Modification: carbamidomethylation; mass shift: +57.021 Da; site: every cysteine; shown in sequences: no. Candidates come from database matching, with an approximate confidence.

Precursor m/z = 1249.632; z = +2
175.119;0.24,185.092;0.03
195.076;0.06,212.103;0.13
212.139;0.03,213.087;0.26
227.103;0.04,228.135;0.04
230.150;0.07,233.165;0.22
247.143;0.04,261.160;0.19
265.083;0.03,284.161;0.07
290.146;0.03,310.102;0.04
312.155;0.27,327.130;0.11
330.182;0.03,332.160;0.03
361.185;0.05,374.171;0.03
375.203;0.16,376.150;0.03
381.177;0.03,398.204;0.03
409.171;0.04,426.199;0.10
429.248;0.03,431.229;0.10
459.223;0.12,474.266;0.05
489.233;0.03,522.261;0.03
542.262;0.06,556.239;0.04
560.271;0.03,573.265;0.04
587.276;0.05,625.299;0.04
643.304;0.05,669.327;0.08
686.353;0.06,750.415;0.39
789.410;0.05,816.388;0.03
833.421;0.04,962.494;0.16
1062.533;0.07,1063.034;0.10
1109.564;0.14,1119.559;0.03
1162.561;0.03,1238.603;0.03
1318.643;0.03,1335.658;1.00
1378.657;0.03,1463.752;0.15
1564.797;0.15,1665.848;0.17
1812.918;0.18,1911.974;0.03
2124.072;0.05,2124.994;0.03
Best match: no reliable match
Measured neutral mass: 2497.249 Da

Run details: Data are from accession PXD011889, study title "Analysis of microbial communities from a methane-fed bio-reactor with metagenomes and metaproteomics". Recorded for this sample: organism: bioreactor microbial community (Methylocystis, Pseudoxanthomonas, Meiothermus); treatment: methane with selenate as electron acceptor. Cleavage enzyme: trypsin. Which instrument and fragmentation? Q Exactive Plus and HCD.